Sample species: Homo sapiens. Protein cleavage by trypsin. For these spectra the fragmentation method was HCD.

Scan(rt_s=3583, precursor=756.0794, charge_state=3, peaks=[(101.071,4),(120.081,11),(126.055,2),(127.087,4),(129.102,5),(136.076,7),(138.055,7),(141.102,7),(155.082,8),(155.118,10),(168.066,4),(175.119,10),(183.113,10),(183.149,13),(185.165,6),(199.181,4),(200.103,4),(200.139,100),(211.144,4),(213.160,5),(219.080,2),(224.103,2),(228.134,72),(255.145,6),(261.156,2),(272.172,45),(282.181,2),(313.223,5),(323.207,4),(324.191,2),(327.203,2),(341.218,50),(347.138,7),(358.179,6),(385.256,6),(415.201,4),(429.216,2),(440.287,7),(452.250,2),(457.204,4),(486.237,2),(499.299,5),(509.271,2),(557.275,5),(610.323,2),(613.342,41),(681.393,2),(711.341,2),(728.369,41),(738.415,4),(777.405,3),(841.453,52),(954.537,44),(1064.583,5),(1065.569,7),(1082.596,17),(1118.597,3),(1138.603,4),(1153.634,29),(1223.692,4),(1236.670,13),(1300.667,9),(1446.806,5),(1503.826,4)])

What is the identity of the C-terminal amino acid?
R, arginine.

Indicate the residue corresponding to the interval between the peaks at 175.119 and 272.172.
The separation is 97.053, consistent with proline (P) at residue mass 97.053.

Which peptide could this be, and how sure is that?
* NILVGTTGPIM(ox)AQLLDNNLPR	0.99

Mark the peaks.
101.071 = immonium Q | 127.087 = GP-CO internal | 155.082 = GP internal | 175.119 = y1 | 183.149 = PI-CO internal | 185.165 = LV-CO internal | 200.103 = AQ internal | 200.139 = a2 | 211.144 = PI internal | 213.160 = LV internal | 219.080 = M(ox)A internal | 228.134 = b2 | 255.145 = y2-NH3 | 272.172 = y2 | 313.223 = a3 | 323.207 = b3-H2O | 324.191 = b3-NH3 | 341.218 = b3 | 347.138 = M(ox)AQ internal | 358.179 = PIM(ox) internal | 385.256 = y3 | 415.201 = GPIM(ox) internal | 429.216 = PIM(ox)A internal | 440.287 = b4 | 457.204 = LDNN internal | 499.299 = y4 | 557.275 = PIM(ox)AQ internal | 613.342 = y5 | 681.393 = b7-H2O | 711.341 = y6-NH3 | 728.369 = y6 | 738.415 = b8-H2O | 841.453 = y7 | 954.537 = y8 | 1064.583 = y9-H2O | 1065.569 = y9-NH3 | 1082.596 = y9 | 1153.634 = y10 | 1236.670 = y11-CH4SO | 1300.667 = y11 | 1446.806 = y13-CH4SO | 1503.826 = y14-CH4SO

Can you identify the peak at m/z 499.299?
For m/z 499.299, the assignment is y4: the last 4 residues (NLPR), charge 1+.

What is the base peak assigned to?
Ion a2 is the peak at m/z 200.139: the first 2 residues (NI), charge 1+, minus CO.

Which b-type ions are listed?
b2, b3 and b4.

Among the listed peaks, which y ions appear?
y1, y2, y3, y4, y5, y6, y7, y8, y9, y10 and y11.